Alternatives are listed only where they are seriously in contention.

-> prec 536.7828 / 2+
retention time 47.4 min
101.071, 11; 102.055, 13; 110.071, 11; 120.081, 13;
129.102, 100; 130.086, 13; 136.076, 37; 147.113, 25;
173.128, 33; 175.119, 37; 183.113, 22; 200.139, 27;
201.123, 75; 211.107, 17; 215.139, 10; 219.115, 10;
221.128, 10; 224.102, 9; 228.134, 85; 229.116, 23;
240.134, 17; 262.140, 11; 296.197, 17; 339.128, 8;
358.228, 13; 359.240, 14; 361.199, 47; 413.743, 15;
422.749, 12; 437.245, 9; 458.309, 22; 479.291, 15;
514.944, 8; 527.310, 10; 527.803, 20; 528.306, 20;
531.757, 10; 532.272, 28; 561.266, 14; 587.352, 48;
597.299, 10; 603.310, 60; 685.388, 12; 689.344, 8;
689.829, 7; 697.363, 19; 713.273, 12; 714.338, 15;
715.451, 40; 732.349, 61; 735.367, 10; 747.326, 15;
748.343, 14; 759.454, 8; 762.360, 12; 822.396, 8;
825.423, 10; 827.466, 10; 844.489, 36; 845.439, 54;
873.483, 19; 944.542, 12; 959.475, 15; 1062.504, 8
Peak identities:
| m/z | ion |
|---|---|
| 147.113 | y1+ |
| 262.140 | y2+ |
| 532.272 | y6+ |
| 603.310 | y7+ |
| 732.349 | y8+ |
| 845.439 | y9+ |
| 959.475 | y10+ |
| 228.134 | b2+ |
| 129.102 | y1-H2O+ |
| 130.086 | y1-NH3+ |
| 714.338 | y8-H2O+ |
| 211.107 | b2-NH3+ |
| 200.139 | a2+ |
| 102.055 | immonium E |
Putative peptide: LNIEAGGGVDK
Reliability: 0.99
Calculated monoisotopic mass: 1071.5560 Da
Error: -4.6 ppm
Bonds covered: 7 of 10
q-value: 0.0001
Observed mass: 1071.551 Da

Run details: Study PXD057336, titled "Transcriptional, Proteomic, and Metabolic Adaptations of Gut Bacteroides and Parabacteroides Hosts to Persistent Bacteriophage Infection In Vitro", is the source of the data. The protease here was trypsin. Tandem mass spectra were obtained on Orbitrap Exploris 480 by means of HCD fragmentation.